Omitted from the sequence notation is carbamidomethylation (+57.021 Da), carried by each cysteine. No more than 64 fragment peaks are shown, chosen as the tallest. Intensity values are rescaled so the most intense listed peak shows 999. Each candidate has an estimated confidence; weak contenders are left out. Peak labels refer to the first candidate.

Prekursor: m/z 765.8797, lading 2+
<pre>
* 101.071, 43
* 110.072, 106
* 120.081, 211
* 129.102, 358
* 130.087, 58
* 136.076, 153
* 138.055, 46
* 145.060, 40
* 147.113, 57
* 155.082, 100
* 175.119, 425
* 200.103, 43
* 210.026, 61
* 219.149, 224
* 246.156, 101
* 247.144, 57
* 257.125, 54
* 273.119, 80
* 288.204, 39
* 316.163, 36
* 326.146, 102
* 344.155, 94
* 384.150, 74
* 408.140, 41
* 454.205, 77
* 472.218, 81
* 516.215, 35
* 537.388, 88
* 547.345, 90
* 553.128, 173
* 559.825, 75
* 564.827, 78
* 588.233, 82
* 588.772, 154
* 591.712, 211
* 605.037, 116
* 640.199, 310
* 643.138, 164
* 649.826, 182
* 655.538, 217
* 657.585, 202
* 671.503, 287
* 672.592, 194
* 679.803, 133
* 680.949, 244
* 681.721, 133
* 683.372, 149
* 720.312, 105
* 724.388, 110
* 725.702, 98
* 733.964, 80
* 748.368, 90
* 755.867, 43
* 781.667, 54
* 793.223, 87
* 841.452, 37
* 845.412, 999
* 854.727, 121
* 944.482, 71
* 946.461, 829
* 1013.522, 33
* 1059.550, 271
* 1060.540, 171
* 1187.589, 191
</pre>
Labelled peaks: y1 = 175.119, y7 = 748.368, y8 = 845.412, y9 = 946.461, y10 = 1059.550, y11 = 1187.589, b2 = 145.060, b4 = 273.119, b5 = 344.155, b6 = 472.218, y13-NH3(2+) = 649.826, b5-H2O = 326.146, b6-H2O = 454.205, a5 = 316.163, internal AGA = 200.103, internal GAQ = 257.125, immonium Q = 101.071
Interpretation: SGAGAQITPNSASVDR
Assignment confidence: 99%
Modifications: none
Calculated mass: 1529.7434 Da
Matched intensity: 38%
Bond coverage: 8 of 15
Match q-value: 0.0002
Organism: Trypanosoma brucei

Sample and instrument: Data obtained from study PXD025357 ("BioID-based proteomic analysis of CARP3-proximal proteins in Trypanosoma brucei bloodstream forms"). Biological source: Trypanosoma brucei. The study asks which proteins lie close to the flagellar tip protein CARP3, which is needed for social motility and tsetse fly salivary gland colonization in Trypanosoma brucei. Conditions of this sample: material: cells; time: bloodstream form. The peptides result from digestion with trypsin. The instrument used was Q Exactive. Multiply charged fragments may be listed at their singly charged m/z, since the data were charge-deconvoluted.